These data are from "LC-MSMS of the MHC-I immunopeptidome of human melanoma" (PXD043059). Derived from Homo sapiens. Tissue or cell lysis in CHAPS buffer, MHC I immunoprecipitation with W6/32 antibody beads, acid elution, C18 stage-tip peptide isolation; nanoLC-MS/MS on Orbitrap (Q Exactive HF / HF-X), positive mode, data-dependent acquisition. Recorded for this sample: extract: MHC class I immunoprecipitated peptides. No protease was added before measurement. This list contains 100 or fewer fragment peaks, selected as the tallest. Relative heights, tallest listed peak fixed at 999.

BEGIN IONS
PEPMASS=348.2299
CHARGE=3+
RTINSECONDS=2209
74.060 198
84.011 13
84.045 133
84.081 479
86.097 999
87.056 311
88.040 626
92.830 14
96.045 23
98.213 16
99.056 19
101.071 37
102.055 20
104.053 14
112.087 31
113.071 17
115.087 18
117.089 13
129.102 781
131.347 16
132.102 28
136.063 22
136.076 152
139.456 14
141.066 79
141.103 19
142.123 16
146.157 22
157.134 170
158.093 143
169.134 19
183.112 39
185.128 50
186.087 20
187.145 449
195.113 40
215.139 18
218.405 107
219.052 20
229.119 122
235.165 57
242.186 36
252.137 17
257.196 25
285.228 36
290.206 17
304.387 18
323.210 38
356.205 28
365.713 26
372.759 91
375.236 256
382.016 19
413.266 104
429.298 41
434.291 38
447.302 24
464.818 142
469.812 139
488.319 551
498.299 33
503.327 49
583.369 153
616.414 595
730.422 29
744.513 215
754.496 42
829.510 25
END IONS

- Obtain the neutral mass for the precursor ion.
  Computed: 1041.668 Da. Method: (m/z − 1.00728) × 3.

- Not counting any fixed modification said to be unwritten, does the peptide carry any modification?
  No, none.

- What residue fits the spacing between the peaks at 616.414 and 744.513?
  For a gap of 128.099, the match is lysine (K), with residue mass 128.095.

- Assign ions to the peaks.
  y1 +L 132.10
y3 +RS 375.24
y4 +I 488.32
y5 +K 616.41
y6 +K 744.51
y6 2+ 372.76
y7 2+ +L 429.30
y8 2+ +A 464.82
b2 +NA 186.09
a1 87.06
a2 158.09
int AL-CO 157.13
int AL 185.13
int LK 242.19
int KK 257.20
imm. K-NH3 84.08
imm. L/I 86.10
imm. R-NH3 112.09

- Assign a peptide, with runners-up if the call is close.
  NALKKIRSL 0.99

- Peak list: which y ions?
  y1, y3, y4, y5, y6, y7 and y8.

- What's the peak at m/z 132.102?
  The peak at m/z 132.102 is assigned to y1, which represents the last residue (L), charge 1+.